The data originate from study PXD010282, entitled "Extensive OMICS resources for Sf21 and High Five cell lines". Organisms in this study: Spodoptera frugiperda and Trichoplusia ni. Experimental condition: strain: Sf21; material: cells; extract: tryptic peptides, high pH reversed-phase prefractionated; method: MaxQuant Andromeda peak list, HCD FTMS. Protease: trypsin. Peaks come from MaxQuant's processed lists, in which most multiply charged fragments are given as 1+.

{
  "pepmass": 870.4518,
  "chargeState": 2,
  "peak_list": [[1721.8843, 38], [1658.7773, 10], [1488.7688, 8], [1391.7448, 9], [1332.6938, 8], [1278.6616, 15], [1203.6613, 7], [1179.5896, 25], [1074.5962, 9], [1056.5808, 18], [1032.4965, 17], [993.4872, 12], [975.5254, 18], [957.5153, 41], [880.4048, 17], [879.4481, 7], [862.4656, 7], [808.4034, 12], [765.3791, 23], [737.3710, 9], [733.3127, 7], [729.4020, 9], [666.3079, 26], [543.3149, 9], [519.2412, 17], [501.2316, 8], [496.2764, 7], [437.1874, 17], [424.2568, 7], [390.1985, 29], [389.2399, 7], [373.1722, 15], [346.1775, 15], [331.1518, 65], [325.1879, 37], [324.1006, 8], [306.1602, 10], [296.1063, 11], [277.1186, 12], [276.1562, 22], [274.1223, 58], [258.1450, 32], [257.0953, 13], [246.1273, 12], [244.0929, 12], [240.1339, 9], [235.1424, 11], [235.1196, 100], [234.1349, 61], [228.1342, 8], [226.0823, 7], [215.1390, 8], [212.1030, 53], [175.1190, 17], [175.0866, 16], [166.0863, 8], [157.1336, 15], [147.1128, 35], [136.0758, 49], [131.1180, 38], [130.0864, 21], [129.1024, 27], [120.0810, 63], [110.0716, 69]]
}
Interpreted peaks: 147.11 = y_1; 276.16 = y_2; 390.20 = y_3; 519.24 = y_4; 666.31 = y_5; 765.38 = y_6; 880.40 = y_7; 993.49 = y_8; 1179.59 = y_10; 1278.66 = y_11; 1391.74 = y_12; 235.12 = b_2; 975.53 = b_9; 1074.60 = b_10; 129.10 = y_1-H2O; 130.09 = y_1-NH3; 258.15 = y_2-H2O; 373.17 = y_3-NH3; 501.23 = y_4-H2O; 1488.77 = y_13-NH3; 331.15 = b_3-H2O; 729.40 = b_7-H2O; 957.52 = b_9-H2O; 1056.58 = b_10-H2O; 1203.66 = b_11-H2O; 1332.69 = b_12-H2O; 212.10 = int(PN); 226.08 = int(EN-H2O); 228.13 = int(NI); 244.09 = int(EN); 277.12 = int(FE); 325.19 = int(PNI); 424.26 = int(PNIV); 110.07 = imm H; 120.08 = imm F
Best hit: HPNIVSVIDVFENEK
Match probability: 99%
PTMs: none | Chemical formula: C78H122N20O25 | Calculated monoisotopic mass: 1738.8890 Da | Mass error: +0.0 ppm | Matched intensity: 64% | Neutral mass: 1738.889 Da | Order not fixed by the main ion series: H1-P2, S6-V7